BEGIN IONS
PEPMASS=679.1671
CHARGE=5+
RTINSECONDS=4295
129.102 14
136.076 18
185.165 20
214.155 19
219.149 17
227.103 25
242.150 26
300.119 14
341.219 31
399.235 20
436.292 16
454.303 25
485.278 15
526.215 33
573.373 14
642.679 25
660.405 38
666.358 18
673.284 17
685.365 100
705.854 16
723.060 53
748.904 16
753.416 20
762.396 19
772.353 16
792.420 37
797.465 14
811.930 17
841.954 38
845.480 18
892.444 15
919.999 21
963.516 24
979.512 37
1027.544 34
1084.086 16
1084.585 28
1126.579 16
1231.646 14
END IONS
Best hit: QIVIPDSPEFVLGASGVVSHKFDATHSTIIAR, 99%
Theoretical neutral mass: 3390.7936 Da
Error: +1.6 ppm
Matched intensity: 83%
Bonds covered: 20 of 31
Protein match: Plasminogen-binding protein PgbA N-terminal domain-containing protein (SMUL_2228, A0AA86APW5)
Species: Sulfurospirillum multivorans
Observed mass: 3390.799 Da
Stretches of unproven order: Q1-I2, P5-S7, P8-E9, G16-V17, H20-K21, A24-T25, T28-R32
Fragment matches:
- y5, 573.373
- y6, 660.405
- y7, 797.465
- y7++, 399.235
- y9++, 485.278
- y10, 1084.585
- y11, 1231.646
- y13++, 748.904
- y14++, 792.420
- y15++, 841.954
- y17++, 919.999
- y18++, 963.516
- y18+++, 642.679
- y19+++, 666.358
- y20++, 1027.544
- y20+++, 685.365
- y21++, 1084.086
- y21+++, 723.060
- b2, 242.150
- b3, 341.219
- b4, 454.303
- b7, 753.416
- b9, 979.512
- b10, 1126.579
- b4-H2O, 436.292
- a2, 214.155
- internal-PE, 227.103
- internal-PDS, 300.119
- internal-PDSPE, 526.215
- internal-PDSPEF, 673.284

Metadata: Species in the dataset: Sulfurospirillum multivorans and Sulfurospirillum cavolei NBRC 109482. Experimental condition: material: cells; extract: crude extract, short SDS gel cleanup. Enzyme used for proteolysis: trypsin. MS/MS on Orbitrap Fusion, fragmentation by HCD.